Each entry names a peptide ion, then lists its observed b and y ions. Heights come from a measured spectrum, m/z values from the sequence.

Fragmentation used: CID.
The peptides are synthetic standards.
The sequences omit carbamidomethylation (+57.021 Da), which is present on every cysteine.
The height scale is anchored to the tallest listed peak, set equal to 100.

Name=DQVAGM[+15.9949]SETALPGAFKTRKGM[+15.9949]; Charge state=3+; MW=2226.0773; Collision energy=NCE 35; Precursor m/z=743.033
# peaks
moz 942.969, int 100, id y18++
moz 907.450, int 69, id y17++
moz 992.503, int 40, id y19++
moz 805.422, int 19, id y15++
moz 878.940, int 9, id y16++
moz 244.093, int 9, id b2+
moz 343.161, int 8, id b3+
moz 554.800, int 6, id y10++
moz 697.385, int 6, id y13++
moz 414.198, int 3, id b4+
moz 611.342, int 3, id y11++
moz 761.906, int 3, id y14++
moz 705.287, int 3, id b7+
moz 646.861, int 3, id y12++
moz 935.378, int 2, id b9+
moz 618.255, int 2, id b6+
moz 1108.593, int 1, id y10+
moz 1119.499, int 1, id b11+
moz 608.318, int 1, id y5+
moz 471.220, int 1, id b5+
moz 834.330, int 1, id b8+
moz 1006.415, int 1, id b10+
moz 883.482, int 1, id y7+
moz 506.274, int 1, id y9++
moz 1003.012, int 1, id b19++
moz 938.965, int 1, id b18++
moz 1031.523, int 1, id b20++
moz 351.170, int 1, id y3+
moz 1221.677, int 1, id y11+
moz 507.271, int 1, id y4+
moz 860.914, int 1, id b17++
moz 477.763, int 1, id y8++
moz 1056.532, int 1, id y20++
moz 736.413, int 1, id y6+
moz 954.519, int 1, id y8+
moz 304.663, int 1, id y5++
moz 810.390, int 1, id b16++
moz 1011.540, int 1, id y9+
moz 1344.610, int 1, id b14+
moz 1393.762, int 1, id y13+
moz 1292.714, int 1, id y12+
moz 254.139, int 1, id y4++
moz 1216.551, int 1, id b12+
END

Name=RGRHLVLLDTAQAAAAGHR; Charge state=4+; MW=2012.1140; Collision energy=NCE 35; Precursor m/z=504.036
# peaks
moz 716.413, int 100, id b13++
moz 616.865, int 80, id b11++
moz 680.894, int 79, id b12++
moz 582.311, int 66, id y6+
moz 454.265, int 61, id b12+++
moz 581.346, int 58, id b10++
moz 511.274, int 56, id y5+
moz 440.236, int 50, id y4+
moz 369.199, int 48, id y3+
moz 751.931, int 43, id b14++
moz 653.348, int 37, id y7+
moz 411.579, int 28, id b11+++
moz 530.822, int 23, id b9++
moz 787.450, int 20, id b15++
moz 619.678, int 16, id y18+++
moz 613.675, int 13, id b18+++
moz 387.900, int 12, id b10+++
moz 370.231, int 11, id b3+
moz 473.309, int 10, id b8++
moz 291.659, int 10, id y6++
moz 391.207, int 8, id y8++
moz 256.140, int 8, id y5++
moz 327.178, int 8, id y7++
moz 781.406, int 6, id y8+
moz 175.119, int 6, id y1+
moz 548.637, int 6, id y16+++
moz 477.249, int 5, id y10++
moz 220.622, int 5, id y4++
moz 312.178, int 5, id y2+
moz 851.479, int 3, id b17++
moz 416.767, int 3, id b7++
moz 432.234, int 3, id y13+++
moz 647.847, int 3, id y13++
moz 185.103, int 2, id y3++
moz 354.217, int 2, id b9+++
moz 852.443, int 2, id y9+
moz 697.381, int 2, id y14++
moz 360.225, int 1, id b6++
moz 254.149, int 1, id b4++
moz 822.452, int 1, id y16++
moz 822.968, int 1, id b16++
moz 214.130, int 1, id b2+
moz 394.539, int 1, id y12+++
moz 507.290, int 1, id b4+
moz 719.442, int 1, id b6+
moz 171.096, int 1, id y5+++
moz 156.593, int 1, id y2++
moz 832.526, int 1, id b7+
moz 240.486, int 1, id b6+++
moz 318.502, int 1, id y10+++
moz 261.140, int 1, id y8+++
moz 278.180, int 1, id b7+++
moz 945.610, int 1, id b8+
moz 1060.637, int 1, id b9+
moz 929.014, int 1, id y18++
END

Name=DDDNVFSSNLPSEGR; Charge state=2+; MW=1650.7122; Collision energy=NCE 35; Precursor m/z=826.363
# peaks
moz 545.268, int 100, id y5+
moz 1107.459, int 52, id b10+
moz 1093.527, int 42, id y10+
moz 946.459, int 25, id y9+
moz 559.199, int 23, id b5+
moz 658.352, int 12, id y6+
moz 859.427, int 12, id y8+
moz 706.268, int 9, id b6+
moz 772.395, int 6, id y7+
moz 994.375, int 5, id b9+
moz 793.300, int 4, id b7+
moz 1420.586, int 4, id b13+
moz 460.131, int 3, id b4+
moz 1192.596, int 3, id y11+
moz 448.215, int 2, id y4+
moz 880.332, int 2, id b8+
moz 1421.666, int 2, id y13+
moz 711.336, int 2, id y13++
moz 547.267, int 2, id y10++
moz 1204.512, int 1, id b11+
moz 232.140, int 1, id y2+
moz 653.823, int 1, id y12++
moz 361.183, int 1, id y3+
moz 768.850, int 1, id y14++
moz 1477.608, int 1, id b14+
moz 1291.544, int 1, id b12+
moz 430.217, int 1, id y8++
moz 346.088, int 1, id b3+
moz 1306.639, int 1, id y12+
moz 596.801, int 1, id y11++
END

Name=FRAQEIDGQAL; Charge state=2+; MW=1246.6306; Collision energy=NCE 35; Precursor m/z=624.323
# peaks
moz 558.775, int 100, id b10++
moz 745.373, int 86, id y7+
moz 745.399, int 86, id b6+
moz 503.246, int 67, id y5+
moz 503.272, int 67, id b4+
moz 616.330, int 33, id y6+
moz 550.788, int 26, id y10++
moz 1045.506, int 21, id b9+
moz 523.257, int 17, id b9++
moz 632.315, int 15, id b5+
moz 860.426, int 10, id b7+
moz 917.448, int 9, id b8+
moz 944.468, int 8, id y9+
moz 304.177, int 6, id b2+
moz 203.139, int 5, id y2+
moz 1116.543, int 4, id b10+
moz 331.198, int 3, id y3+
moz 375.214, int 3, id b3+
moz 459.227, int 2, id b8++
moz 388.219, int 2, id y4+
moz 873.431, int 2, id y8+
moz 373.203, int 1, id b6++
moz 430.717, int 1, id b7++
moz 1100.569, int 1, id y10+
END

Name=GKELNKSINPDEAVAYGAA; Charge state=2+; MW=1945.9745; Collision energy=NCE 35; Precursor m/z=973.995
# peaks
moz 929.471, int 100, id b18++
moz 865.441, int 66, id b16++
moz 984.547, int 33, id b9+
moz 1495.775, int 32, id b14+
moz 783.910, int 30, id b15++
moz 893.952, int 29, id b17++
moz 870.504, int 25, id b8+
moz 1196.627, int 17, id b11+
moz 1566.812, int 15, id b15+
moz 670.388, int 13, id b6+
moz 1325.670, int 13, id b12+
moz 748.391, int 12, id b14++
moz 963.442, int 12, id y10+
moz 1396.707, int 11, id b13+
moz 1077.485, int 7, id y11+
moz 452.214, int 6, id y5+
moz 751.362, int 5, id y8+
moz 757.420, int 5, id b7+
moz 381.177, int 4, id y4+
moz 698.857, int 4, id b13++
moz 1405.696, int 4, id y14+
moz 945.484, int 3, id y18++
moz 1277.601, int 3, id y13+
moz 1519.739, int 3, id y15+
moz 551.282, int 3, id y6+
moz 428.250, int 3, id b4+
moz 622.320, int 2, id y7+
moz 542.293, int 2, id b5+
moz 598.817, int 2, id b11++
moz 1081.600, int 2, id b10+
moz 1632.823, int 2, id y16+
moz 663.338, int 2, id b12++
moz 1190.569, int 1, id y12+
moz 881.436, int 1, id y17++
moz 703.352, int 1, id y14++
moz 315.166, int 1, id b3+
moz 1761.865, int 1, id y17+
moz 760.373, int 1, id y15++
moz 541.304, int 1, id b10++
moz 1729.875, int 1, id b16+
moz 1786.897, int 1, id b17+
END

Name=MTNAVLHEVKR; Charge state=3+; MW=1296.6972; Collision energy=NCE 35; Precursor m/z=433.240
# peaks
moz 533.312, int 100, id y9++
moz 583.836, int 62, id y10++
moz 233.095, int 8, id b2+
moz 476.290, int 8, id y8++
moz 418.175, int 6, id b4+
moz 440.772, int 5, id y7++
moz 391.238, int 4, id y6++
moz 334.696, int 3, id y5++
moz 347.138, int 2, id b3+
moz 175.119, int 2, id y1+
moz 531.325, int 1, id y4+
moz 402.282, int 1, id y3+
moz 668.384, int 1, id y5+
moz 517.244, int 1, id b5+
moz 781.468, int 1, id y6+
moz 384.197, int 1, id b7++
moz 562.300, int 1, id b10++
moz 303.214, int 1, id y2+
moz 201.645, int 1, id y3++
moz 995.498, int 1, id b9+
moz 767.387, int 1, id b7+
moz 266.166, int 1, id y4++
moz 880.536, int 1, id y7+
moz 448.718, int 1, id b8++
moz 630.328, int 1, id b6+
moz 896.429, int 1, id b8+
moz 152.111, int 1, id y2++
moz 951.573, int 1, id y8+
moz 498.253, int 1, id b9++
END

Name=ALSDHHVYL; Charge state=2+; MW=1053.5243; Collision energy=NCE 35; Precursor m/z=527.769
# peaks
moz 462.222, int 100, id b8++
moz 760.374, int 47, id b7+
moz 295.165, int 29, id y2+
moz 435.709, int 18, id y7++
moz 870.410, int 16, id y7+
moz 380.690, int 12, id b7++
moz 661.305, int 7, id b6+
moz 331.156, int 7, id b6++
moz 492.251, int 5, id y8++
moz 923.437, int 4, id b8+
moz 185.128, int 4, id b2+
moz 668.352, int 3, id y5+
moz 783.378, int 2, id y6+
moz 272.160, int 2, id b3+
moz 387.187, int 1, id b4+
moz 394.234, int 1, id y3+
moz 334.679, int 1, id y5++
moz 531.293, int 1, id y4+
moz 266.150, int 1, id y4++
moz 983.495, int 1, id y8+
END

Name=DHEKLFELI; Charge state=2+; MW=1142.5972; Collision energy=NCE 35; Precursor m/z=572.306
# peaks
moz 506.759, int 100, id b8++
moz 514.792, int 16, id y8++
moz 899.426, int 15, id b7+
moz 891.519, int 14, id y7+
moz 253.093, int 13, id b2+
moz 450.217, int 8, id b7++
moz 770.383, int 7, id b6+
moz 245.186, int 7, id y2+
moz 1012.510, int 6, id b8+
moz 762.476, int 5, id y6+
moz 382.136, int 5, id b3+
moz 623.315, int 4, id b5+
moz 510.231, int 3, id b4+
moz 521.297, int 2, id y4+
moz 385.695, int 2, id b6++
moz 374.229, int 1, id y3+
moz 634.381, int 1, id y5+
moz 312.161, int 1, id b5++
moz 446.263, int 1, id y7++
moz 381.742, int 1, id y6++
END

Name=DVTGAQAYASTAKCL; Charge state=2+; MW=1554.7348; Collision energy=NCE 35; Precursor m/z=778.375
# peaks
moz 671.327, int 100, id y13++
moz 712.827, int 96, id b14++
moz 679.344, int 89, id y6+
moz 1264.617, int 74, id b13+
moz 1136.522, int 67, id b12+
moz 877.405, int 67, id b9+
moz 750.381, int 62, id y7+
moz 292.133, int 61, id y2+
moz 913.445, int 49, id y8+
moz 984.482, int 41, id y9+
moz 643.305, int 38, id b7+
moz 592.292, int 34, id y11++
moz 592.312, int 34, id y5+
moz 420.228, int 29, id y3+
moz 806.368, int 29, id b8+
moz 964.437, int 28, id b10+
moz 1112.541, int 25, id y10+
moz 1240.599, int 23, id y12+
moz 491.265, int 21, id y4+
moz 632.812, int 18, id b13++
moz 444.209, int 16, id b5+
moz 572.267, int 14, id b6+
moz 1065.485, int 13, id b11+
moz 1183.578, int 9, id y11+
moz 1341.647, int 7, id y13+
moz 720.861, int 5, id y14++
moz 316.150, int 5, id b3+
moz 373.172, int 2, id b4+
moz 620.803, int 2, id y12++
moz 1424.647, int 1, id b14+
moz 556.774, int 1, id y10++
moz 457.226, int 1, id y8++
moz 492.745, int 1, id y9++
END

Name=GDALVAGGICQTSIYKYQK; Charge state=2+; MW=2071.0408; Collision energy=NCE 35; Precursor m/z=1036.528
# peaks
moz 1545.773, int 100, id y13+
moz 1318.646, int 95, id y10+
moz 808.909, int 77, id y14++
moz 1616.810, int 69, id y14+
moz 929.509, int 64, id y7+
moz 858.443, int 62, id y15++
moz 1143.546, int 62, id b12+
moz 963.475, int 57, id b18++
moz 729.393, int 51, id y5+
moz 438.235, int 44, id y3+
moz 842.477, int 39, id y6+
moz 914.440, int 38, id b10+
moz 914.985, int 38, id y16++
moz 1488.752, int 38, id y12+
moz 773.390, int 34, id y13++
moz 566.330, int 33, id y4+
moz 1008.017, int 27, id y18++
moz 899.446, int 27, id b17++
moz 1715.879, int 25, id y15+
moz 1634.821, int 25, id b16+
moz 754.409, int 24, id b9+
moz 641.325, int 23, id b8+
moz 1431.730, int 20, id y11+
moz 1506.726, int 19, id b15+
moz 817.914, int 17, id b16++
moz 1158.615, int 17, id y9+
moz 456.245, int 17, id b5+
moz 1343.662, int 15, id b14+
moz 1230.578, int 14, id b13+
moz 1797.884, int 13, id b17+
moz 744.879, int 12, id y12++
moz 527.282, int 10, id b6+
moz 1030.557, int 10, id y8+
moz 716.369, int 9, id y11++
moz 357.177, int 8, id b4+
moz 659.827, int 8, id y10++
moz 1925.943, int 8, id b18+
moz 584.304, int 8, id b7+
moz 1042.499, int 4, id b11+
moz 1900.000, int 2, id y17+
END

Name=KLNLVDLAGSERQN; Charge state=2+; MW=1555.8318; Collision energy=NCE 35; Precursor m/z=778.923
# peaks
moz 761.354, int 100, id y7+
moz 712.896, int 57, id b13++
moz 874.438, int 53, id y8+
moz 989.465, int 46, id y9+
moz 690.317, int 42, id y6+
moz 683.409, int 42, id b6+
moz 1088.533, int 25, id y10+
moz 1315.660, int 25, id y12+
moz 867.530, int 17, id b8+
moz 568.382, int 17, id b5+
moz 633.295, int 12, id y5+
moz 796.493, int 10, id b7+
moz 1428.744, int 9, id y13+
moz 1201.617, int 8, id y11+
moz 1140.626, int 7, id b11+
moz 546.263, int 6, id y4+
moz 417.220, int 6, id y3+
moz 924.551, int 6, id b9+
moz 469.313, int 5, id b4+
moz 601.312, int 5, id y11++
moz 658.334, int 4, id y12++
moz 1011.583, int 4, id b10+
moz 506.295, int 4, id b10++
moz 1296.727, int 4, id b12+
moz 356.229, int 3, id b3+
moz 495.236, int 2, id y9++
moz 242.186, int 2, id b2+
moz 261.119, int 2, id y2+
moz 544.770, int 2, id y10++
moz 434.269, int 2, id b8++
moz 381.180, int 1, id y7++
moz 1424.786, int 1, id b13+
END

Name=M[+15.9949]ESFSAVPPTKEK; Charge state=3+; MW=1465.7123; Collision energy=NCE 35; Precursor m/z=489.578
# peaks
moz 350.205, int 100, id y6++
moz 699.404, int 47, id y6+
moz 595.824, int 30, id y11++
moz 669.255, int 26, id b6+
moz 660.346, int 16, id y12++
moz 660.811, int 16, id b12++
moz 602.351, int 15, id y5+
moz 768.323, int 11, id b7+
moz 552.308, int 8, id y10++
moz 478.774, int 8, id y9++
moz 399.740, int 7, id y7++
moz 798.472, int 7, id y7+
moz 435.258, int 5, id y8++
moz 277.085, int 4, id b2+
moz 404.250, int 3, id y3+
moz 147.113, int 2, id y1+
moz 598.218, int 2, id b5+
moz 511.186, int 2, id b4+
moz 276.155, int 1, id y2+
moz 505.298, int 1, id y4+
moz 364.117, int 1, id b3+
moz 956.541, int 1, id y9+
moz 865.376, int 1, id b8+
moz 869.509, int 1, id y8+
moz 253.153, int 1, id y4++
END